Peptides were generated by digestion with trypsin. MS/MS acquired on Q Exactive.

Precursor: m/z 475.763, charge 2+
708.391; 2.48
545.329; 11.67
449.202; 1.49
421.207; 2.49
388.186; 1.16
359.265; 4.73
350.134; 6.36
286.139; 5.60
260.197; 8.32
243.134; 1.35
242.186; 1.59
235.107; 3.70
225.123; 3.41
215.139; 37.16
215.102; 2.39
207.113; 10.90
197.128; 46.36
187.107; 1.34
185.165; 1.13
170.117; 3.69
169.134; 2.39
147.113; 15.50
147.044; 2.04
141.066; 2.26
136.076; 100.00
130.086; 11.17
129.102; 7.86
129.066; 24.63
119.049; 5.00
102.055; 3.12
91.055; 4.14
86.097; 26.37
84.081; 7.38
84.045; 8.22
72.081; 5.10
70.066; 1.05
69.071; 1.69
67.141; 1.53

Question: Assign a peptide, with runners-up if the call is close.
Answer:
1. EIYADVIK | 0.99

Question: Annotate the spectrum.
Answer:
136.08 Imm-Y
215.14 a2
86.10 Imm-L/I
147.11 y1
545.33 y5
130.09 y1-NH3
207.11 YA-CO internal
260.20 y2
84.05 Imm-E-H2O
129.10 y1-H2O
84.08 Imm-K-NH3
350.13 YAD internal
286.14 ADV internal
72.08 Imm-V
359.27 y3
235.11 YA internal
225.12 b2-H2O
102.06 a1
708.39 y6
215.10 DV internal
242.19 y2-H2O
449.20 YADV internal
243.13 b2
187.11 DV-CO internal
388.19 b3-H2O